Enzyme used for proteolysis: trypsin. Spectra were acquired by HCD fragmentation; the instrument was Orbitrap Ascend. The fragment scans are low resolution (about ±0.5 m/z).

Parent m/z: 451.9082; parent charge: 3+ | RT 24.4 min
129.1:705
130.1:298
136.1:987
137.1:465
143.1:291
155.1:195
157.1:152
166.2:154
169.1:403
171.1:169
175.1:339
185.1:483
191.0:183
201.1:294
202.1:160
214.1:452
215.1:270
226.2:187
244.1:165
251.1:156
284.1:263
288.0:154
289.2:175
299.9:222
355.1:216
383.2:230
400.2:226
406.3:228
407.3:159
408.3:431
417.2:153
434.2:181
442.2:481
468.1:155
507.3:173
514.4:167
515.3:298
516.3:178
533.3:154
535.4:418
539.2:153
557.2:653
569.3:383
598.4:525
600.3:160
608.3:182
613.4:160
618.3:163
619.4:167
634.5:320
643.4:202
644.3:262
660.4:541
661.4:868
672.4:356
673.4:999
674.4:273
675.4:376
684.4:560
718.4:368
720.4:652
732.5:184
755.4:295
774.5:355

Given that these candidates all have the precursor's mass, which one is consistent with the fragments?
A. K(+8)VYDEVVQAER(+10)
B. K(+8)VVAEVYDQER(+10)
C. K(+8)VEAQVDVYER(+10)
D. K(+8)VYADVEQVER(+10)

B

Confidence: 0.99
Assigned peaks: 136.1 (imm(Y)) | 185.1 (y1+) | 406.3 (b4+) | 442.2 (y3+) | 535.4 (b5+) | 557.2 (y4+) | 634.5 (b6+) | 720.4 (y5+)